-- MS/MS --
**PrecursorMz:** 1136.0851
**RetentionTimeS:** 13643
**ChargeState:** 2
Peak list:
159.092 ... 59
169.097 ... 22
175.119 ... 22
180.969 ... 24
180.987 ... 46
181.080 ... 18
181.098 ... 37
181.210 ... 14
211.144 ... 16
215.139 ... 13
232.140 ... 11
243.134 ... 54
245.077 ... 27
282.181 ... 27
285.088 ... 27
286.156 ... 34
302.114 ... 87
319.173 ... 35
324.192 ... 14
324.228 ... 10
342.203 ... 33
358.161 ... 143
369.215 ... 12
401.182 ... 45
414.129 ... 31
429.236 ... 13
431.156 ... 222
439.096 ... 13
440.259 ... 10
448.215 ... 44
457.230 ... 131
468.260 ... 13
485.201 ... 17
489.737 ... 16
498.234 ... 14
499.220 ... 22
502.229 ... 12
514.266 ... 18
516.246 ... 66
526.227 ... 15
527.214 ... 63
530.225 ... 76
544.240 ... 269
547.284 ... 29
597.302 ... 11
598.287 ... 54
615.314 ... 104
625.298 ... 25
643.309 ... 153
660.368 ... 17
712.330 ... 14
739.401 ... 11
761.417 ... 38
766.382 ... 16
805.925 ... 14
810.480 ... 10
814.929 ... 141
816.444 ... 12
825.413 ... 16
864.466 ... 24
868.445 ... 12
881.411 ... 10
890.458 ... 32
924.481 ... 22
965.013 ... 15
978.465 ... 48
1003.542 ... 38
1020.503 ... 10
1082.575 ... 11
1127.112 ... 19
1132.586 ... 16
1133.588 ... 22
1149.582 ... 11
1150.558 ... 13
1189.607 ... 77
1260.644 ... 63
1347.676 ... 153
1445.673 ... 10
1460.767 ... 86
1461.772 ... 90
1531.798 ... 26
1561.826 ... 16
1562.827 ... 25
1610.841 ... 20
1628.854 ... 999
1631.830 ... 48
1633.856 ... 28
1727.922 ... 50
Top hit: WDELVPALSAGELETLVESGR (99%)
Mods: none; Molecular formula: C100H159N25O35; Calculated monoisotopic mass: 2270.1430 Da; Error: +5.5 ppm; Explained intensity: 78%; Bonds covered: 19 of 20; Order taken from the database: W1-D2
Labelled peaks: y1 = 175.119, y2 = 232.140, y3 = 319.173, y4 = 448.215, y5 = 547.284, y6 = 660.368, y7 = 761.417, y8 = 890.458, y9 = 1003.542, y10 = 1132.586, y11 = 1189.607, y12 = 1260.644, y13 = 1347.676, y14 = 1460.767, y15 = 1531.798, y16 = 1628.854, y16^2 = 814.929, y17 = 1727.922, y17^2 = 864.466, b2 = 302.114, b3 = 431.156, b4 = 544.240, b5 = 643.309, b8 = 924.481, y16-18 = 1610.841, y16-18^2 = 805.925, b4-18 = 526.227, b5-18 = 625.298, a4 = 516.246, a5 = 615.314, internal PA = 169.097, internal TL = 215.139, internal EL = 243.134, internal DE = 245.077, internal PAL = 282.181, internal ELV-18 = 324.192, internal ELV = 342.203, internal DEL = 358.161, internal PALS = 369.215, internal LVES = 429.236, internal DELV = 457.230, imm W = 159.092, y10 M+1 = 1133.588, y14 M+1 = 1461.772

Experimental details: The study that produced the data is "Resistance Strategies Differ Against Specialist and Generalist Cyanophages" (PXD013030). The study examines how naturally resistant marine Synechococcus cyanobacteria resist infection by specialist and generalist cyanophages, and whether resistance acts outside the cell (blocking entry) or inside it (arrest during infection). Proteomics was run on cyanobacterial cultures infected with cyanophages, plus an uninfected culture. Recorded for this sample: organism: Synechococcus; treatment: cyanophage infection. Protein cleavage by trypsin. Acquisition details: instrument Q Exactive, fragmentation HCD.